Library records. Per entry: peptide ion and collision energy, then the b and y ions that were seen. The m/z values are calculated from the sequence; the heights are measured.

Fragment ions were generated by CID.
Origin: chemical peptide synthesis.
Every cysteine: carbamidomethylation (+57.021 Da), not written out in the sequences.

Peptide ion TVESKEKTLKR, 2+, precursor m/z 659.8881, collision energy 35
201.1234 / 15 "b2"; 303.2139 / 12 "y2"; 330.1660 / 9 "b3"; 416.2980 / 13 "y3"; 417.1980 / 12 "b4"; 451.7927 / 5 "y7^2"
495.3087 / 100 "y8^2"; 517.3456 / 26 "y4"; 545.2930 / 7 "b5"; 559.8300 / 62 "y9^2"; 572.8323 / 2 "b10^2"; 609.3643 / 11 "y10^2"
645.4406 / 46 "y5"; 674.3356 / 17 "b6"; 774.4832 / 59 "y6"; 802.4305 / 10 "b7"; 902.5782 / 12 "y7"; 903.4782 / 15 "b8"
989.6102 / 22 "y8"; 1016.5623 / 15 "b9"; 1118.6528 / 31 "y9"; 1144.6572 / 22 "b10"

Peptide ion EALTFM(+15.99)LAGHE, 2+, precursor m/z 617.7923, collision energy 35
201.0870 / 8 "b2"; 285.1194 / 12 "y2"; 314.1711 / 7 "b3"; 337.1523 / 2 "y6^2"; 342.1408 / 86 "y3"; 410.6866 / 11 "y7^2"
413.1779 / 54 "y4"; 415.2187 / 11 "b4"; 461.2104 / 38 "y8^2"; 517.7524 / 47 "y9^2"; 526.2620 / 95 "y5"; 544.2657 / 85 "b10^2"
553.2710 / 26 "y10^2"; 562.2871 / 19 "b5"; 673.2974 / 83 "y6"; 709.3225 / 15 "b6"; 820.3658 / 100 "y7"; 822.4066 / 15 "b7"
893.4437 / 35 "b8"; 921.4135 / 67 "y8"; 950.4652 / 8 "b9"; 1034.4976 / 16 "y9"; 1087.5240 / 41 "b10"; 1105.5347 / 1 "y10"

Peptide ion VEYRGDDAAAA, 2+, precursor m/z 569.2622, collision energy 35
229.1183 / 2 "b2"; 489.2198 / 26 "b9^2"; 524.7383 / 100 "b10^2"; 548.2827 / 2 "b4"; 720.3311 / 2 "b6"; 835.3581 / 2 "b7"
906.3952 / 6 "b8"; 909.4061 / 3 "y9"; 977.4323 / 33 "b9"; 1048.4694 / 1 "b10"

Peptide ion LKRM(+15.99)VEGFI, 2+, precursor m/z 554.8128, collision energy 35
242.1863 / 2 "b2"; 279.1703 / 10 "y2"; 387.2206 / 1 "b6^2"; 415.7313 / 2 "b7^2"; 434.2233 / 24 "y7^2"; 489.2655 / 32 "b8^2"
498.2708 / 38 "y8^2"; 545.3228 / 100 "b4"; 711.3382 / 1 "y6"; 830.4553 / 3 "b7"; 867.4393 / 5 "y7"; 977.5237 / 2 "b8"

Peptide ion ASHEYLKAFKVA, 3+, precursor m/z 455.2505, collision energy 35
159.0764 / 6 "b2"; 189.1234 / 12 "y2"; 268.1656 / 9 "y5^2"; 296.1353 / 9 "b3"; 317.2183 / 9 "y3"; 332.2130 / 19 "y6^2"
388.7551 / 12 "y7^2"; 415.2138 / 12 "b7^2"; 464.2867 / 16 "y4"; 470.2867 / 22 "y8^2"; 524.2665 / 12 "b9^2"; 535.3239 / 100 "y5"
588.2413 / 56 "b5"; 603.3375 / 91 "y10^2"; 637.8482 / 47 "b11^2"; 646.8535 / 37 "y11^2"; 663.4188 / 9 "y6"; 701.3253 / 41 "b6"
829.4203 / 3 "b7"; 1047.5258 / 6 "b9"

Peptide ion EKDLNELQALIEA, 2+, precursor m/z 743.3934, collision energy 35
219.0975 / 4 "y2"; 258.1448 / 3 "b2"; 332.1816 / 11 "y3"; 373.1718 / 1 "b3"; 445.2657 / 7 "y4"; 486.2558 / 4 "b4"
516.3028 / 9 "y5"; 521.2642 / 6 "b9^2"; 577.8062 / 39 "b10^2"; 600.2988 / 8 "b5"; 634.3483 / 39 "b11^2"; 644.3614 / 16 "y6"
678.8721 / 11 "y12^2"; 698.8696 / 100 "b12^2"; 729.3414 / 12 "b6"; 757.4454 / 6 "y7"; 842.4254 / 20 "b7"; 886.4880 / 6 "y8"
970.4840 / 20 "b8"; 1000.5309 / 6 "y9"; 1041.5211 / 16 "b9"; 1113.6150 / 1 "y10"; 1154.6052 / 40 "b10"; 1228.6420 / 2 "y11"
1267.6892 / 57 "b11"